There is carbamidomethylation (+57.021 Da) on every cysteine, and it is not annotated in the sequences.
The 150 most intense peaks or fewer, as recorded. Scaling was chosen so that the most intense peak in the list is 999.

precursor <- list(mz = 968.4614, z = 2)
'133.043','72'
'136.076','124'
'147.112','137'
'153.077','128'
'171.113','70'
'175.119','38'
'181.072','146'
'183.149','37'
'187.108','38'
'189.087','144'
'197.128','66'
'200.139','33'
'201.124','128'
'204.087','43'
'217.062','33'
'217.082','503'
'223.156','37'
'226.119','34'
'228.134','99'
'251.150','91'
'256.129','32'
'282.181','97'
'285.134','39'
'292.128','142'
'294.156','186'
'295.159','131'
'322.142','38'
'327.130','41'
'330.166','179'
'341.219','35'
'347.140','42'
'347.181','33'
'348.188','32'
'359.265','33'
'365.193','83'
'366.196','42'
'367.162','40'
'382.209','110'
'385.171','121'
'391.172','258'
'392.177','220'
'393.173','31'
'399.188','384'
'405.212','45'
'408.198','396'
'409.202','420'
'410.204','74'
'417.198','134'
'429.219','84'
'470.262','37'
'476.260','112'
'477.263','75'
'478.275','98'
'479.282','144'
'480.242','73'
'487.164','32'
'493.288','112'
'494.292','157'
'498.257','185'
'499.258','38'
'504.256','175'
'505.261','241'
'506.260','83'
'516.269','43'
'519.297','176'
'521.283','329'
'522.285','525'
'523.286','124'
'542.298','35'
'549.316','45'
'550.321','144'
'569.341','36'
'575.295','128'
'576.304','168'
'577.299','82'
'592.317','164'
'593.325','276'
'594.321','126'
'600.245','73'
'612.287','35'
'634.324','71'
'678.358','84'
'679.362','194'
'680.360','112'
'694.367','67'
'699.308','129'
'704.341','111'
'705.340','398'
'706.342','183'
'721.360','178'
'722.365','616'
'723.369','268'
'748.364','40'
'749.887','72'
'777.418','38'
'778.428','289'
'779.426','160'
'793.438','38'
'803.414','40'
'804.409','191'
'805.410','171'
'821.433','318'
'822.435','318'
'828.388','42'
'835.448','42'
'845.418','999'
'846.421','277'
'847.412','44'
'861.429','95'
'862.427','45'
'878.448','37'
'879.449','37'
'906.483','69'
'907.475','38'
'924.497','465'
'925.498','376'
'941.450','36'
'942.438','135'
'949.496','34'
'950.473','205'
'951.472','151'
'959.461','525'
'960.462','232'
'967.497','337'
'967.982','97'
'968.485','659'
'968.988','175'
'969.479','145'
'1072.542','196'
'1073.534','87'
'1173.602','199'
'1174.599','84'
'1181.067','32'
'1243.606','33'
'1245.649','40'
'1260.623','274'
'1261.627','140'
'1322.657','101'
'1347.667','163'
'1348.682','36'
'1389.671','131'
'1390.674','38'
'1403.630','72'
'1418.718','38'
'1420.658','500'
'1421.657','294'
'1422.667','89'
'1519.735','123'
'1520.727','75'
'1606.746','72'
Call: SELSVCSTLNPNDCLVK
P(correct): 99%
Mods: only the fixed ones | Mass error: +0.2 ppm | Bond coverage: 14 of 16 | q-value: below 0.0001 | Species: Nematostella vectensis | Observed mass: 1934.908 Da | Stretches of unproven order: S1-E2, L15-V16
Annotation: 133.043 imm(C(cam)), 147.112 y1, 189.087 a2, 217.082 b2, 327.130 int PND, 330.166 b3, 347.140 int SVC, 359.265 y3, 399.188 b4-H2O, 417.198 b4, 487.164 int PNDC, 498.257 b5-H2O, 499.258 b5-H2O isotope, 516.269 b5, 519.297 y4, 600.245 int PNDCL, 634.324 y5, 699.308 int PNDCLV, 748.364 y6, 828.388 y7-NH3, 845.418 y7, 846.421 y7 isotope, 941.450 y8-H2O, 942.438 y8-NH3, 959.461 y8, 960.462 y8 isotope, 1072.542 y9, 1173.602 y10, 1174.599 y10 isotope, 1243.606 y11-NH3, 1260.623 y11, 1261.627 y11 isotope, 1403.630 y12-NH3, 1420.658 y12, 1421.657 y12 isotope, 1422.667 y12 2nd isotope, 1519.735 y13, 1520.727 y13 isotope, 1606.746 y14

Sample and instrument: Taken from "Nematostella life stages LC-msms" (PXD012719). Taxonomy: Nematostella vectensis. The digestion used trypsin. Note that the data were acquired on Q Exactive with HCD fragmentation.